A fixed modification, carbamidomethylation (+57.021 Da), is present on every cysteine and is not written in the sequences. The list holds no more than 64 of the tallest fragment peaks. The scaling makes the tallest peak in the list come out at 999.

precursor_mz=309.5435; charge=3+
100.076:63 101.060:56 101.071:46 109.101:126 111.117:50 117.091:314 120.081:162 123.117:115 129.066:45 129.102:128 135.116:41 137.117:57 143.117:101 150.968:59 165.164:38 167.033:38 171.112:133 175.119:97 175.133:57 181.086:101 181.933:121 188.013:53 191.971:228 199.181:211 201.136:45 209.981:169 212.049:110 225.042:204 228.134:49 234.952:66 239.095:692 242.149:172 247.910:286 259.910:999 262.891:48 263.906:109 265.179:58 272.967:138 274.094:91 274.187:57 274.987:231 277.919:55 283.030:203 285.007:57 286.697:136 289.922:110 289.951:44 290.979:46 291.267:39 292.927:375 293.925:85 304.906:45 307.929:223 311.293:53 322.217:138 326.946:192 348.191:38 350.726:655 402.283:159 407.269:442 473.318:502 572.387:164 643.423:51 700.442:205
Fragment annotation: y1 = 175.119; a2 = 199.181; int. GAV = 228.134; int. LGA = 242.149; y2 = 274.187; y5^2+ = 286.697; y6^2+ = 322.217; y7^2+ = 350.726; y3 = 402.283; y8^2+ = 407.269; y4 = 473.318; y5 = 572.387; y6 = 643.423; y7 = 700.442
Assignment: ILGAVAKVR - firm
Modified residues: none
Calculated mass: 925.6073 Da
Precursor mass error: +1.5 ppm
Intensity explained: 30%
Cleavages seen: 8 of 8
Species: Homo sapiens
Precursor neutral mass: 925.609 Da
Order not fixed by the main ion series: none

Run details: Species of origin: Homo sapiens. Experimental condition: material: prostate tissue (FFPE radical prostatectomy); extract: whole cell protein extract, SAX fractionated; method: Super-SILAC spike-in reference, Q Exactive. The peptides come from proteins digested with trypsin. The fragments were produced by HCD.